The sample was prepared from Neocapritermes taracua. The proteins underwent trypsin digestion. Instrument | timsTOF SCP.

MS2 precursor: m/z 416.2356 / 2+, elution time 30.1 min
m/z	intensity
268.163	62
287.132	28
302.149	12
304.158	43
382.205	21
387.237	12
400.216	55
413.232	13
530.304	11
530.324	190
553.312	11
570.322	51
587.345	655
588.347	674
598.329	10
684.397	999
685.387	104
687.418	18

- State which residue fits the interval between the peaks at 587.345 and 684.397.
  The residue mass of proline (P) is 97.053, which matches the gap of 97.052.

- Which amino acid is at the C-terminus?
  Arginine [R].

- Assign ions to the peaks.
  304.16 = y_2; 530.32 = y_4; 587.35 = y_5; 684.40 = y_6; 302.15 = b_3; 287.13 = y_2-17; 400.22 = y_3-17; 570.32 = y_5-17; 268.16 = PGL internal; 413.23 = GLLQ(deam) internal

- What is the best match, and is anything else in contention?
  * FPGLLQ(deam)R, probability 0.99